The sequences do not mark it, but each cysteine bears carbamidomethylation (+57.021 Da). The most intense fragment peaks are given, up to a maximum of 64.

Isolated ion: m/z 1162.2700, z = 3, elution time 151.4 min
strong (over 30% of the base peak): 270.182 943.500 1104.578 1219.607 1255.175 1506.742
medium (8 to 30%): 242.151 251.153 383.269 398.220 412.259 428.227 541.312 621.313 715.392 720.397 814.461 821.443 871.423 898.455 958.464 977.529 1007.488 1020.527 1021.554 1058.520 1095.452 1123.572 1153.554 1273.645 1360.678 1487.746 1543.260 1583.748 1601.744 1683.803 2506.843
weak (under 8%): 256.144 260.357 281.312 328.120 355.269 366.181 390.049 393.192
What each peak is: 715.392 y6, 814.461 y7, 943.500 y8, 1058.520 y9, 1273.645 y11, 1360.678 y12, 898.455 y16^2, 1255.175 y22^2, 270.182 b3, 383.269 b4, 958.464 b9-NH3, 355.269 a4, 412.259 int. AVIQ
Candidate: VAVIQFSDDPKVEFLLNAHSSKDEVQNAVQR at M+1 (tentative, 55%) or VAVIQFSDDPKVEFLLN[Deamidated]AHSSKDEVQNAVQR (doubtful, 20%) or VAVIQ[Deamidated]FSDDPKVEFLLNAHSSKDEVQNAVQR (doubtful, 15%)
Source protein: Collagen alpha-3(VI) chain (COL6A3, P12111)
Position in protein: 1271-1301
Organism: Homo sapiens

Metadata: In terms of species, the sample is from Homo sapiens. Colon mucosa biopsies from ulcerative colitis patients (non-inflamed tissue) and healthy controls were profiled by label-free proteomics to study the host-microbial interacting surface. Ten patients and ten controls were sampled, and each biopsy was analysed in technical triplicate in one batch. Recorded for this sample: material: colon mucosa biopsy (sigmoid); clinical group: ulcerative colitis (non-inflamed tissue); method: nanoLC C18, Q Exactive Plus, positive DDA, label-free. The protein sample was treated with trypsin for digestion. Fragmented by HCD.